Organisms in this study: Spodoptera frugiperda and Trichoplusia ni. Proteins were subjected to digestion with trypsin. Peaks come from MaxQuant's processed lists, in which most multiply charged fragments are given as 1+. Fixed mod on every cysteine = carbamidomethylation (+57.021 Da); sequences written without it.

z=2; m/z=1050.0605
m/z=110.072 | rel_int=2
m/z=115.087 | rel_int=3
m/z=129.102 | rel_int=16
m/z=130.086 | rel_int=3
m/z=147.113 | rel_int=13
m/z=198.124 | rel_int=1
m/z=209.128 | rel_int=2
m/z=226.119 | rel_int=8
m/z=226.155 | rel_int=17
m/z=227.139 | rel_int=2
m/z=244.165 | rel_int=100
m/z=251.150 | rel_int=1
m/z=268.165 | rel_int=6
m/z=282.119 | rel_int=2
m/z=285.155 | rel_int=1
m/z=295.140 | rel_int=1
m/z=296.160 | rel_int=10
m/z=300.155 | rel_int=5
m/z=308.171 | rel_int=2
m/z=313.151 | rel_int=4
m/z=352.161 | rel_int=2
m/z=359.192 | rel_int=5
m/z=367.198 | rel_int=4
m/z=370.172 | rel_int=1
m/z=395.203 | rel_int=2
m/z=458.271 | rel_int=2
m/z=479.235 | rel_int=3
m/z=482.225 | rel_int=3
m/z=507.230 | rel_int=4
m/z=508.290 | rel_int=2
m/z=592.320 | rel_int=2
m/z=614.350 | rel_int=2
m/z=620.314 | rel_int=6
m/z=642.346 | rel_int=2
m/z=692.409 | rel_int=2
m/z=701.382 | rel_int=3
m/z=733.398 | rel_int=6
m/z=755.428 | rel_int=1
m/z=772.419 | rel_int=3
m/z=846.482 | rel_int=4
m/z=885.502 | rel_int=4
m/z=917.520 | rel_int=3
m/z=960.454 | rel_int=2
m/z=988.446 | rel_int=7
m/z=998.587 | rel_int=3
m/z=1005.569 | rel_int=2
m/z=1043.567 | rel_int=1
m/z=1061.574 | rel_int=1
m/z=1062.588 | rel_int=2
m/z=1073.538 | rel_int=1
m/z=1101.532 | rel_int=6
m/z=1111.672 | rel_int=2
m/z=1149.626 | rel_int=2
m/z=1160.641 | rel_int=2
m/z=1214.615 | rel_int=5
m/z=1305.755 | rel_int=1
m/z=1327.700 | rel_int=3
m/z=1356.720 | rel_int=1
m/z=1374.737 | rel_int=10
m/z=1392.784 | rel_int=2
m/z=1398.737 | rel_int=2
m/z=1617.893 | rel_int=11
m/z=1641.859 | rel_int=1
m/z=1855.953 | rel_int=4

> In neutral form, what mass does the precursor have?
With 1.00728 as the proton mass, (m/z − 1.00728) × 2 = 2098.106 Da.

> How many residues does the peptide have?
The peptide is 21 residues long.

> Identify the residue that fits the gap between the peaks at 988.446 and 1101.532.
gap=113.086; residue=leucine or isoleucine (L/I); residue mass=113.084

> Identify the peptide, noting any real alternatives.
[Gln->pyro-Glu]-QAIADPQSGHLILASGVVDPK, very strong

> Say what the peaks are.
{"immonium H": 110.072, "y1-18": 129.102, "y1-17": 130.086, "y1": 147.113, "int. PQ-28": 198.124, "int. PQ": 226.119, "y2-18": 226.155, "y2-17": 227.139, "y2": 244.165, "int. HL": 251.150, "a3": 268.165, "int. SGH": 282.119, "int. PQS-18": 295.140, "b3": 296.160, "int. IAD": 300.155, "int. GHL": 308.171, "int. PQS": 313.151, "y3": 359.192, "b4": 367.198, "int. PQSG": 370.172, "int. SGHL": 395.203, "b5": 482.225, "int. PQSGH": 507.230, "y6": 614.350, "int. PQSGHL": 620.314, "y7": 701.382, "y8": 772.419, "y9": 885.502, "a10": 960.454, "b10": 988.446, "y10": 998.587, "a11": 1073.538, "b11": 1101.532, "y11": 1111.672, "b12": 1214.615, "y13": 1305.755, "b13": 1327.700, "y14": 1392.784, "b14": 1398.737, "y16": 1617.893, "b17": 1641.859, "b19": 1855.953}

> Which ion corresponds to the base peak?
The ion at m/z 244.165 is y2, corresponding to the last 2 residues (PK), charge 1+.

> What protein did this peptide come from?
Protein 4.1 homolog isoform X1 (LOC118277426, A0A9R0DGM8, Spodoptera frugiperda), residues 1540 to 1560; it is shared, with other genes numbering 1.

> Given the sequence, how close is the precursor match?
Compared with the calculated m/z (1050.0602), the error amounts to +0.3 ppm.